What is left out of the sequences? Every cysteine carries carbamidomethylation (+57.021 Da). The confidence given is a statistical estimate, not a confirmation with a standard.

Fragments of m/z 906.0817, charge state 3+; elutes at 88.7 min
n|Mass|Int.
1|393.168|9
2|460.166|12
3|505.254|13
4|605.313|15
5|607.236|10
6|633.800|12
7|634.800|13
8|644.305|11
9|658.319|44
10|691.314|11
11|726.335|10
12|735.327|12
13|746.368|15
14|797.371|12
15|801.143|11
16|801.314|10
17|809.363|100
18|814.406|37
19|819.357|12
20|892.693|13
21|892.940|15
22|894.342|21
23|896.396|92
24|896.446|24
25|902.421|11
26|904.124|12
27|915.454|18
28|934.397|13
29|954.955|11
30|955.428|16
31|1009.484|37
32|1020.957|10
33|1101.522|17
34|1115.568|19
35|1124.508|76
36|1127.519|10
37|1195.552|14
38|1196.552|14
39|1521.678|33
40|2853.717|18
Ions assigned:
y5	605.313
y7 +GM(ox)	809.363
y8 +S	896.396
y9 +L	1009.484
y9^2+	505.254
y10 +D	1124.508
y11 +A	1195.552
y12^2+ +A	633.800
y13^2+ +D	691.314
b6	658.319
b8 +GV	814.406
b9 +T	915.454
b11 +DA	1101.522
b15	1521.678
y6-NH3	735.327
y20-H2O^2+	1020.957
b8-NH3	797.371
y11 isotope	1196.552
Candidates:
- GILQDMGVTDAFSDAADLSGM(ox)TEEVK (very likely)
Modified residues: oxidation on M21; Elemental formula: C113H182N28O45S2; Cleavages seen: 12 of 25; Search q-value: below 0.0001; Protein: Alpha-1-antitrypsin homolog (LOC113063022, A0A6P6LYM8); Location: 334-359

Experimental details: Proteolysis was carried out with trypsin. The spectra were recorded on timsTOF Pro.